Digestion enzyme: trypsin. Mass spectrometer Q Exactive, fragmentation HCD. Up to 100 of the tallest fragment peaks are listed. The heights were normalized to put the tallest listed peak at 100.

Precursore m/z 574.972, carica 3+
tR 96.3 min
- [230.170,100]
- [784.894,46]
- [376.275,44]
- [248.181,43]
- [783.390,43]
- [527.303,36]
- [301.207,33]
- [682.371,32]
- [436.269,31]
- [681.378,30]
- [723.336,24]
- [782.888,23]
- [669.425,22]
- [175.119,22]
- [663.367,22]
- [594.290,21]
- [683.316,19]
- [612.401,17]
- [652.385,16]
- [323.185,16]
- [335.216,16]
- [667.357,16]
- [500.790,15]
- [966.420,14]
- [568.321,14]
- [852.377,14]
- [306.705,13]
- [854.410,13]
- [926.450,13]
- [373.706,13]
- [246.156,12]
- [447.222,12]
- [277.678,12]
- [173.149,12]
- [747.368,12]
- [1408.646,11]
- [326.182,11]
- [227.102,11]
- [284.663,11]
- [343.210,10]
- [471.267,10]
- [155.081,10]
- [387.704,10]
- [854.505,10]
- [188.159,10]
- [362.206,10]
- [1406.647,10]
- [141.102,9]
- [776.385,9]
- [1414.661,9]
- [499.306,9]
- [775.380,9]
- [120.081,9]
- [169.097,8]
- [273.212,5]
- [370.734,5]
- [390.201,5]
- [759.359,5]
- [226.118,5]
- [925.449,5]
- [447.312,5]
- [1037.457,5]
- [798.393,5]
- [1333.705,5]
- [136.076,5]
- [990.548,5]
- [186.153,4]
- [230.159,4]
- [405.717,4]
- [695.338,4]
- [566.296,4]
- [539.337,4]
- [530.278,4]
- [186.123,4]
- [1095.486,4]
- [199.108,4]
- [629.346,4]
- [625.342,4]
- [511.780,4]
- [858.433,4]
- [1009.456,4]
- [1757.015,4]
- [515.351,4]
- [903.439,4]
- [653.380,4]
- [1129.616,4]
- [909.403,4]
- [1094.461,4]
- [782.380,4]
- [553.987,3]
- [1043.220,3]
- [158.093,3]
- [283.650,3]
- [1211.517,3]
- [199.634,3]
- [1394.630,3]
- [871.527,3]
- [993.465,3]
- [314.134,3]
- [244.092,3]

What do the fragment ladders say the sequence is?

The precursor ion at m/z 574.972 carries charge 3+, so its neutral mass is 1721.894 Da.

y series, C-terminal residue first, counted from water plus a proton (19.018):
y1 376.275: +357.257 = K(+229.16)
y? 871.527: +495.252 = a stretch of undetermined residues
y? 1129.616: +258.089 = a mass that would fit E + E
y? 1333.705: +204.089 = a mass that would fit F + G
The whole peptide (MH+) lies 389.20 above the last y ion, matching C(+57.02) with the terminal +229.16

b series, reading in from the N-terminus, initial value a proton (1.007):
b1 390.201: +389.194 = C(+57.02) with the terminal +229.16
b2 447.222: +57.021 = G
b3 594.290: +147.068 = F
b4 723.336: +129.046 = E
b5 852.377: +129.041 = E
b6 909.403: +57.026 = G
b7 966.420: +57.017 = G
b8 1037.457: +71.037 = A

b 1037.457 plus y 376.275 differs from the neutral mass plus two protons by 310.18 = a stretch of undetermined residues

The steps fix [TMT6plex]-C[Carbamidomethyl]GFEEGGA(310.18 Da)K[TMT6plex], where a mass stands for residues that they leave open.

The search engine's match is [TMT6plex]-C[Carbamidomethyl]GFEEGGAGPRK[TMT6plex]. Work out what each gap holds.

GPR weighs 310.175, for the gap of 310.18.
Calculated mass 1721.892 Da; observed 1721.894 Da.

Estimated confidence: confident, 99%
Peak assignments: 376.275 (y1+); 871.527 (y7+); 436.269 (y7++); 500.790 (y8++); 1129.616 (y9+); 1333.705 (y11+); 667.357 (y11++); 390.201 (b1+); 447.222 (b2+); 594.290 (b3+); 723.336 (b4+); 852.377 (b5+); 909.403 (b6+); 966.420 (b7+); 1037.457 (b8+); 515.351 (y2-NH3+); 612.401 (y3-NH3+); 306.705 (y3-NH3++); 669.425 (y4-NH3+); 335.216 (y4-NH3++); 370.734 (y5-NH3++); 854.505 (y7-NH3+); 362.206 (a1+); 566.296 (a3+); 695.338 (a4+); 1009.456 (a8+); 226.118 (int(AGP)); 244.092 (int(EGG)); 120.081 (immonium F); 230.170 (intact tag)